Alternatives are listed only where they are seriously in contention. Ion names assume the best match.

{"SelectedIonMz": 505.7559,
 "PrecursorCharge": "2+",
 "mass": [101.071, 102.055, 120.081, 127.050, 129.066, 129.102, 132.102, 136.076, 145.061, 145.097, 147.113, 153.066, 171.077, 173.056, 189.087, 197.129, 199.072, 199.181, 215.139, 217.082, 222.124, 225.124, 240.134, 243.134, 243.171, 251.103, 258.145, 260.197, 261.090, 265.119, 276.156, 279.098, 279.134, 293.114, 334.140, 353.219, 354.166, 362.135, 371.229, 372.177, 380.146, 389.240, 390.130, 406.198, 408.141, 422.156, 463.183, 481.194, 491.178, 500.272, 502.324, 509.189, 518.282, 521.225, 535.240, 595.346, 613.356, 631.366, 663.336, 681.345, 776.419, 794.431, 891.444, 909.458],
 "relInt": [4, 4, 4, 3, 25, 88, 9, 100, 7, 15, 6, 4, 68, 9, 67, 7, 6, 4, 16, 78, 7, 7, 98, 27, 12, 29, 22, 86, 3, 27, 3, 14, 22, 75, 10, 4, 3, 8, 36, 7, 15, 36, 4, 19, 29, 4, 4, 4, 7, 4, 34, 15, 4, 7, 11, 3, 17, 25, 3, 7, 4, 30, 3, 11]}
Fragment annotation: {"102.055": "imm(E)", "132.102": "y1", "136.076": "imm(Y)", "189.087": "a2", "199.072": "b2-H2O", "215.139": "internal EI-CO", "217.082": "b2", "225.124": "internal EI-H2O", "240.134": "internal EK-H2O", "243.134": "internal EI", "243.171": "y2-NH3", "251.103": "internal DY-CO", "258.145": "internal EK", "260.197": "y2", "265.119": "internal YE-CO", "279.098": "internal DY", "293.114": "internal YE", "354.166": "internal EIE-H2O", "362.135": "b3-H2O", "371.229": "y3-H2O", "372.177": "internal EIE", "380.146": "b3", "389.240": "y3", "390.130": "internal DYE-H2O", "406.198": "internal YEI", "408.141": "internal DYE", "481.194": "a4", "491.178": "b4-H2O", "500.272": "internal EIEK", "502.324": "y4", "509.189": "b4", "521.225": "internal DYEI", "535.240": "internal YEIE", "613.356": "y5-H2O", "631.366": "y5", "776.419": "y6-H2O", "794.431": "y6", "891.444": "y7-H2O", "909.458": "y7"}
Hits:
1. TDYEIEKI: secure
Formula: C45H71N9O17; Calculated monoisotopic mass: 1009.4968 Da; Precursor mass error: +0.5 ppm; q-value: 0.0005; Protein's organism: Caenorhabditis elegans; Specificity: one end was not made by the enzyme

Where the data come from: Organism of origin: Caenorhabditis elegans. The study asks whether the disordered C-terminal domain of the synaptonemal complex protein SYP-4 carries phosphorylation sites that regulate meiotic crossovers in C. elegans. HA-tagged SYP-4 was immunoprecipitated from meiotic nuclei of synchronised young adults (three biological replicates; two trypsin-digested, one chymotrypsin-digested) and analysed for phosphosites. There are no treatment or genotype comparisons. Sample details: strain: syp-4::ha(ie29); gfp::cosa-1(meIs8); genotype: HA-tagged SYP-4, GFP-tagged COSA-1; material: meiotic nuclei from germline; time: young adult (48 hours after L1); medium: peptone-enriched nematode growth medium with E. coli OP50; treatment: bait: anti-HA antibody (SYP-4::HA); extract: anti-HA immunoprecipitation, in-gel digestion. Enzyme: chymotrypsin.